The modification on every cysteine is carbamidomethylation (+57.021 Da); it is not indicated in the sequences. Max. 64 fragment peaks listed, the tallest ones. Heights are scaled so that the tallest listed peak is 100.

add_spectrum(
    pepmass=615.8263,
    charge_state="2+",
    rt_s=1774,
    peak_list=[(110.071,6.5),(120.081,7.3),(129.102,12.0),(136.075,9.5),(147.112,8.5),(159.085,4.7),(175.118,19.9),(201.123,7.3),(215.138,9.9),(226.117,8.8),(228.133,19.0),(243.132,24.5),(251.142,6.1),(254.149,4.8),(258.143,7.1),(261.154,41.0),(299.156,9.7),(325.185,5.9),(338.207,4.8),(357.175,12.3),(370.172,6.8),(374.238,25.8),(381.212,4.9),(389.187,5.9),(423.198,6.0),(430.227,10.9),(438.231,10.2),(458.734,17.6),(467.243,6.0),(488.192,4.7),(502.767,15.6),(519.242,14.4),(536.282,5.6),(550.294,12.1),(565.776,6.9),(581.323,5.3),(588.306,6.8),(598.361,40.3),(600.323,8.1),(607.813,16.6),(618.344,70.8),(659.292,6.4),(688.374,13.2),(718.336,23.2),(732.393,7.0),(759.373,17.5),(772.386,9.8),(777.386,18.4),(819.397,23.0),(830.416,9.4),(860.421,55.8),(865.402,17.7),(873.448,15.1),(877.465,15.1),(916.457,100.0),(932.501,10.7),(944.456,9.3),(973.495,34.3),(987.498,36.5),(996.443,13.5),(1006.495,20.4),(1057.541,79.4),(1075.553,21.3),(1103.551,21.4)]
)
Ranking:
1. SGLLGDHLFGSK (0.90)
Modified residues: none | Formula: C55H87N15O17 | Monoisotopic mass: 1229.6404 Da | Explained intensity: 14% | Bond coverage: 5 of 11 | Protein: Bifunctional lysine-specific demethylase and histidyl-hydroxylase (PPAR00522_LOCUS12460, A0A7S0V8B5) | Residues: 350-361 | Stretches of unproven order: S1-L3, G5-D6, H7-L8, F9-S11
Annotation: 110.071 -> H immonium | 120.081 -> F immonium | 129.102 -> y1-H2O | 147.112 -> y1 | 258.143 -> b3 | 438.231 -> y4 | 688.374 -> y6 | 860.421 -> y8 | 973.495 -> y9

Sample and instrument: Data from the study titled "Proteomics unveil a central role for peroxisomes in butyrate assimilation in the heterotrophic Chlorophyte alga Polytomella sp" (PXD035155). Sample from Polytomella sp. SAG 198.80. Conditions of this sample: strain: SAG 198.80; material: cells; medium: HBP medium with butyrate (1 gC/L); time: exponential growth phase. enzyme=trypsin. Data were collected on Q Exactive HF.